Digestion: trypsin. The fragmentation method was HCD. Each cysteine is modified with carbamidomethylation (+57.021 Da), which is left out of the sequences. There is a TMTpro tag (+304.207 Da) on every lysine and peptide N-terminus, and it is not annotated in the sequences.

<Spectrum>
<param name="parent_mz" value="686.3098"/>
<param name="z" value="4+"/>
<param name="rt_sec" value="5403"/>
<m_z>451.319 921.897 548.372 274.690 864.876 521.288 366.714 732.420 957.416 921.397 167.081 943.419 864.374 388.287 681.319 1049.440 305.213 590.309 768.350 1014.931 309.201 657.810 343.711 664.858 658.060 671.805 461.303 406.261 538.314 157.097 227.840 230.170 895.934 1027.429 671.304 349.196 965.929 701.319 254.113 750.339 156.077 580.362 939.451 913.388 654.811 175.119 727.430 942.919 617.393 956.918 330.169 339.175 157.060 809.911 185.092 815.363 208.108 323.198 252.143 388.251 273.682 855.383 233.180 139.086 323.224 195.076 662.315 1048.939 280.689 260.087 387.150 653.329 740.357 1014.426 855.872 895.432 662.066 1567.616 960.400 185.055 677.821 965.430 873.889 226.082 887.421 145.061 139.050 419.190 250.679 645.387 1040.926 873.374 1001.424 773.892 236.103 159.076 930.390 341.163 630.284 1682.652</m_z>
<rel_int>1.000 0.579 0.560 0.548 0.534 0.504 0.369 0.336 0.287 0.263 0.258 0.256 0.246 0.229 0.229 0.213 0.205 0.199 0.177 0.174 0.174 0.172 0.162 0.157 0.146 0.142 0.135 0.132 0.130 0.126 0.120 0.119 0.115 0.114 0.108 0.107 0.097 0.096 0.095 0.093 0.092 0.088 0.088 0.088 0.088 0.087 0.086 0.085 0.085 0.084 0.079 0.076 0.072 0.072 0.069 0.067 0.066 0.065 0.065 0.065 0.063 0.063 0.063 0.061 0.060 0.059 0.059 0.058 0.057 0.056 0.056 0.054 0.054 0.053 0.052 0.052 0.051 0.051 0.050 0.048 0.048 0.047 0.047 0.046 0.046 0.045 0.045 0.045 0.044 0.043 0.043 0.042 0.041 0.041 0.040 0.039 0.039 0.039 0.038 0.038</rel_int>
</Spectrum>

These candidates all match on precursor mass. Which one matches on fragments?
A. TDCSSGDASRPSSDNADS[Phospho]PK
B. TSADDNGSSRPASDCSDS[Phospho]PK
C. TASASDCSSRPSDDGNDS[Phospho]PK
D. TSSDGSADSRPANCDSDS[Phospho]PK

Option: A; peptide: TDCSSGDASRPSSDNADS[Phospho]PK. In terms of matched b and y ions, the counts are 15 for A, 7 for B, 7 for C and 8 for D.

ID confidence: firm
Peak assignments: 145.061 int(SG), 157.097 int(PS-CO), 159.076 int(AS), 167.081 int(PS-H2O), 185.092 int(PS), 260.087 int(SGD), 274.690 y2^2+, 305.213 whole tag, 309.201 y3-H3PO4^2+, 366.714 y4-H3PO4^2+, 387.150 int(PSSD), 406.261 b1, 451.319 y1, 521.288 b2, 548.372 y2, 617.393 y3-H3PO4, 653.329 a3, 671.304 b10^2+, 671.805 b10^2+ isotope, 681.319 b3, 701.319 y10^2+, 732.420 y4-H3PO4, 740.357 a4, 750.339 b4-H2O, 768.350 b4, 773.892 y12-H3PO4^2+, 855.383 b5, 864.374 b14^2+, 895.432 y15-H3PO4^2+, 921.397 b15^2+, 921.897 b15^2+ isotope, 956.918 b16^2+, 1014.426 b17^2+, 1027.429 b7, 1048.939 b18-H3PO4^2+